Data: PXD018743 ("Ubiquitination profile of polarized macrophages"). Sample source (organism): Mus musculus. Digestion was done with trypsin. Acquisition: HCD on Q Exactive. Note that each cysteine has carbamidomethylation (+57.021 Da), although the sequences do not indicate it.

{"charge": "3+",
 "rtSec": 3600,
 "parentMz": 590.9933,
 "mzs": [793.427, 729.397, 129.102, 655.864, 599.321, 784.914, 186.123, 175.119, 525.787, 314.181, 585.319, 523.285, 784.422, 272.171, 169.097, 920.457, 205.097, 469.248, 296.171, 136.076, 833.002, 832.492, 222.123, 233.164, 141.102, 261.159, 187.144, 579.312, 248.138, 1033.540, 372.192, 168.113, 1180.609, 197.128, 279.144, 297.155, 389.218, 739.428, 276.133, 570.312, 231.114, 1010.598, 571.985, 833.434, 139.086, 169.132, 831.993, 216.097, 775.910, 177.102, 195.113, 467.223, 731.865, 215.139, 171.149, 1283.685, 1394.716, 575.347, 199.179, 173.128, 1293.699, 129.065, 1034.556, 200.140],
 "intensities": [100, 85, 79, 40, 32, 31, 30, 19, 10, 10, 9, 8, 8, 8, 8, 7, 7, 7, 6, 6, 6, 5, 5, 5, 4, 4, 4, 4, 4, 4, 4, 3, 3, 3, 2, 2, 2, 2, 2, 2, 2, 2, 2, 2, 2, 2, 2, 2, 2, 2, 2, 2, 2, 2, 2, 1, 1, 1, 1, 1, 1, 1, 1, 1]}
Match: GKQFLFLSINRYER (0.99)
Modified residues: none
Molecular formula: C82H127N23O21
Mass error: +0.2 ppm
Intensity explained: 72%
Bond coverage: 9 of 13
Source protein: Alpha-1,3/1,6-mannosyltransferase ALG2 (Alg2, Q9DBE8)
Position in protein: 223-236
Organism: Mus musculus
Observed mass: 1769.958 Da
Marked peaks:
ion	m/z
y1	175.119
y3	467.223
y7^2	469.248
y8^2	525.787
y9^2	599.321
y10^2	655.864
y11^2	729.397
y12^2	793.427
y13^3	571.985
b2	186.123
b3	314.181
y7-NH3	920.457
y8-NH3	1033.540
y9-NH3	1180.609
y10-NH3	1293.699
y12-H2O^2	784.422
y12-NH3^2	784.914
b2-H2O	168.113
b2-NH3	169.097
b3-H2O	296.171
b3-NH3	297.155
b4-H2O^2	222.123
parent-NH3^3	585.319
internal-FL-CO	233.164
internal-QF-CO	248.138
internal-FL	261.159
internal-QF	276.133
internal-QFL	389.218
immonium Y	136.076